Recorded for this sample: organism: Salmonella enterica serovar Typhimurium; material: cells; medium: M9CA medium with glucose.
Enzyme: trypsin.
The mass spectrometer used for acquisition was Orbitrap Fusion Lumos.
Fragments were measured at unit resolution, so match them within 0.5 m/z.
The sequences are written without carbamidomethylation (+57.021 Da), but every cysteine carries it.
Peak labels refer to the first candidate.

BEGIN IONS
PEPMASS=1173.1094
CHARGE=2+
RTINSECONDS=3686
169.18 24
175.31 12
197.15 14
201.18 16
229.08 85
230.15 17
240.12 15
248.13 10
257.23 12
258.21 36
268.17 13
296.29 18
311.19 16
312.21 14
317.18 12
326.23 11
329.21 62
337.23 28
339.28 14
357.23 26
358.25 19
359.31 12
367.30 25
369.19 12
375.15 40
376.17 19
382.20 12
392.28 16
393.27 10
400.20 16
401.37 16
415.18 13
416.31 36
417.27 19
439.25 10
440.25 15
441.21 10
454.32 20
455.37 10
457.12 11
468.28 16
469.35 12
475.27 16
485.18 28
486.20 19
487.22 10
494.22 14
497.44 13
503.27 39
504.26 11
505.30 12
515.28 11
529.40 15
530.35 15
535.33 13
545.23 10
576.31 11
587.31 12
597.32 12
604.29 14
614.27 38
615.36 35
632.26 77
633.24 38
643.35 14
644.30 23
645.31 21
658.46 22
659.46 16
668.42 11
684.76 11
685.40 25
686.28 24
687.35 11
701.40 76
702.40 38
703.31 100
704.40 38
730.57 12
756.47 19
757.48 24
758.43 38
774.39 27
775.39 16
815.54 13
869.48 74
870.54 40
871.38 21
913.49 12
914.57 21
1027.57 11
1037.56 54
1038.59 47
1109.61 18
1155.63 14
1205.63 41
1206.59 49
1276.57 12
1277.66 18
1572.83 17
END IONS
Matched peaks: 229.08 b2-H2O, 248.13 y2, 357.23 b3-H2O, 375.15 b3, 475.27 y4, 485.18 b4-H2O, 503.27 b4, 504.26 b4 isotope, 587.31 y5-NH3, 604.29 y5, 614.27 b5-H2O, 632.26 b5, 633.24 b5 isotope, 701.40 y6, 702.40 y6 isotope, 703.31 b6, 704.40 b6 isotope, 774.39 b7, 775.39 b7 isotope, 869.48 y8, 870.54 y8 isotope, 871.38 b8, 1037.56 y10, 1205.63 y12, 1276.57 y13
Assignment: [+42.0106]-FGQQEAAPVVAPAPAPAPEVQTK
Confidence in the match: moderate, 70%
Observed mass: 2344.204 Da